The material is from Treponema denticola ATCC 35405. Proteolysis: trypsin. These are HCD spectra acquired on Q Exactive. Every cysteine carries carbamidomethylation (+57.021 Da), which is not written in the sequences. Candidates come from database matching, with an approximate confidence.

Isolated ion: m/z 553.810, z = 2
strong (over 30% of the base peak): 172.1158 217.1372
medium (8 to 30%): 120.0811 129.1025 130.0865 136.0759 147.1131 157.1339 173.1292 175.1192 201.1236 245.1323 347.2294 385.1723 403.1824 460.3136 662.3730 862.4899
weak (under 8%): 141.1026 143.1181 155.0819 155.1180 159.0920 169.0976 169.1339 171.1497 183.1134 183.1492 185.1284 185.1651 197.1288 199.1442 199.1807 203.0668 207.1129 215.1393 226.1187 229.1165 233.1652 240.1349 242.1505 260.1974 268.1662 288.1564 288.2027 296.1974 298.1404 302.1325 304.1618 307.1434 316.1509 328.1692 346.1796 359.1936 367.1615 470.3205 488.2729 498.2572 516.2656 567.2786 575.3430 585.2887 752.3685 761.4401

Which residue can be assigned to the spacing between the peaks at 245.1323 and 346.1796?
Peak-to-peak difference 101.0473; matches threonine (T), residue mass 101.0477.

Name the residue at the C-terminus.
Lysine (K).

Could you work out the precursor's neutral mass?
The neutral mass is 1105.605 Da, from (m/z − 1.00728) × 2.

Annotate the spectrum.
129.1025  y(1)-H2O
130.0865  y(1)-NH3
147.1131  y(1)
173.1292  int(TV-CO)
183.1134  int(TV-H2O)
197.1288  int(IT-H2O)
201.1236  int(TV)
203.0668  int(SD)
215.1393  int(IT)
217.1372  a(2)
229.1165  int(DL)
245.1323  b(2)
260.1974  y(2)
288.1564  int(TVS)
298.1404  int(SDL-H2O)
302.1325  int(VSD)
316.1509  int(SDL)
328.1692  b(3)-H2O
346.1796  b(3)
347.2294  y(3)
403.1824  int(TVSD)
460.3136  y(4)
575.3430  y(5)
662.3730  y(6)
761.4401  y(7)
862.4899  y(8)

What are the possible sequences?
MITVSDLSLK
Probability correct: 99%